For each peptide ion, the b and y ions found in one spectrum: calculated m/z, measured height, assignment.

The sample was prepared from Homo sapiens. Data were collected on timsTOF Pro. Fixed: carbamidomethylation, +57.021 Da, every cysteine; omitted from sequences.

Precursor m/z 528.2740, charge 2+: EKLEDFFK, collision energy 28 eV
371.229	39 <b3>,
441.250	67 <y3>,
500.271	58 <b4>,
556.277	27 <y4>,
615.298	34 <b5>,
685.319	68 <y5>,
762.367	51 <b6>,
798.403	100 <y6>,
909.435	91 <b7>

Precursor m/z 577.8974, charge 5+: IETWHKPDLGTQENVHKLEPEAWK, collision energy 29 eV
243.134	62 <b2>,
315.666	79 <y5++>,
333.192	38 <y2>,
404.229	86 <y3>,
500.777	44 <y8++>,
530.261	27 <b4>,
533.272	54 <y4>,
569.306	76 <y9++>,
630.325	76 <y5>,
639.828	59 <b11++>,
675.862	66 <y11++>,
740.383	27 <y12++>,
759.367	65 <y6>,
795.415	100 <b6>,
872.451	68 <y7>,
1000.546	65 <y8>,
1007.511	69 <b17++>,
1178.606	63 <y20++>

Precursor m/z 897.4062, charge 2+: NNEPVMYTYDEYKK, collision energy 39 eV
229.093	100 <b2>,
275.208	46 <y2>,
358.136	93 <b3>,
554.257	98 <b5>,
567.314	33 <y4>,
682.341	27 <y5>,
685.297	91 <b6>,
845.404	54 <y6>,
848.361	52 <b7>,
946.452	61 <y7>,
949.408	34 <b8>,
1109.515	64 <y8>,
1227.499	79 <b10>,
1240.555	18 <y9>,
1339.624	51 <y10>,
1436.677	61 <y11>,
1565.719	42 <y12>

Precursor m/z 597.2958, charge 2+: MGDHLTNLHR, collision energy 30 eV
312.178	61 <y2>,
425.262	49 <y3>,
441.155	47 <b4>,
539.305	87 <y4>,
554.239	39 <b5>,
640.353	100 <y5>,
655.287	64 <b6>,
753.437	93 <y6>,
769.330	52 <b7>,
882.414	28 <b8>,
1005.522	93 <y8>,
1019.473	51 <b9>